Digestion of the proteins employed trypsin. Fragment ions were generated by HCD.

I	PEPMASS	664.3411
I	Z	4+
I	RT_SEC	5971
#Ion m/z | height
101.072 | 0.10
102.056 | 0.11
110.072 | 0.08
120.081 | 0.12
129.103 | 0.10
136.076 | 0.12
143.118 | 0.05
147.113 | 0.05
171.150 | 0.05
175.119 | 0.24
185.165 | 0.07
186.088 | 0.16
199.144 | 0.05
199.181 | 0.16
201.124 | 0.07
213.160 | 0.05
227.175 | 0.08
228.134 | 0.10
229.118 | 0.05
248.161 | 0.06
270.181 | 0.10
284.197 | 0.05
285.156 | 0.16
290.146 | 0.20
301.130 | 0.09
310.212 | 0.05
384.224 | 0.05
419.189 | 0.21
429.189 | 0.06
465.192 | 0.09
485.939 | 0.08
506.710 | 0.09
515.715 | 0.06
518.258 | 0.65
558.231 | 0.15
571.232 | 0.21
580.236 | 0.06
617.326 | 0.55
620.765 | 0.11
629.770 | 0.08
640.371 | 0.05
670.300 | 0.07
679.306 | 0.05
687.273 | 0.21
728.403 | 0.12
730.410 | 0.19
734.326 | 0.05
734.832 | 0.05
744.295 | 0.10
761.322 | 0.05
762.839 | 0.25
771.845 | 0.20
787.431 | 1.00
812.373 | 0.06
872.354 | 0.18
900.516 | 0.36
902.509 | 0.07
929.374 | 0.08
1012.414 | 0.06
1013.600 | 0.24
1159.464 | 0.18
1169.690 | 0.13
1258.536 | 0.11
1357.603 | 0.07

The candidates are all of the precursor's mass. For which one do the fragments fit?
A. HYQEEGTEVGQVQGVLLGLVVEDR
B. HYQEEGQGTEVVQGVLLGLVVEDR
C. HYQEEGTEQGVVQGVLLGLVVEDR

B, namely HYQEEGQGTEVVQGVLLGLVVEDR. In terms of matched b and y ions, the counts are 20 for A, 26 for B and 22 for C.

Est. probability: 99%
Peak assignments: y7 (787.43) | y4 (518.26) | y5 (617.33) | y8 (900.52) | b14-H2O^2+ (762.84) | y1 (175.12) | y9 (1013.60) | b5 (687.27) | y3 (419.19) | b10-H2O^2+ (571.23) | b14^2+ (771.85) | y2 (290.15) | y6 (730.41) | b10 (1159.46) | b7 (872.35) | internal VQG (285.16) | internal GQ (186.09) | internal LL-CO (199.18) | b4 (558.23) | y11 (1169.69) | immonium Y (136.08) | immonium E (102.06) | b11 (1258.54) | b11-H2O^2+ (620.77) | internal VQ (228.13) | b6 (744.30) | immonium Q (101.07) | internal GVL (270.18) | b2 (301.13) | b9-H2O^2+ (506.71) | b8^2+ (465.19) | internal LL (227.18) | b8 (929.37) | immonium H (110.07) | b11^2+ (629.77) | internal EV-CO (201.12) | b12-H2O^2+ (670.30) | b12 (1357.60) | internal VL-CO (185.17) | b15-H2O^2+ (812.37) | b9^2+ (515.72) | b10^2+ (580.24) | b9-H2O (1012.41) | b3 (429.19) | internal LLG (284.20) | y12-H2O^2+ (640.37) | internal VVQG (384.22) | internal VV-CO (171.15) | internal VV (199.14) | b12^2+ (679.31) | internal VL (213.16) | internal EV (229.12) | b13-H2O^2+ 13C (734.83) | b13-H2O^2+ (734.33)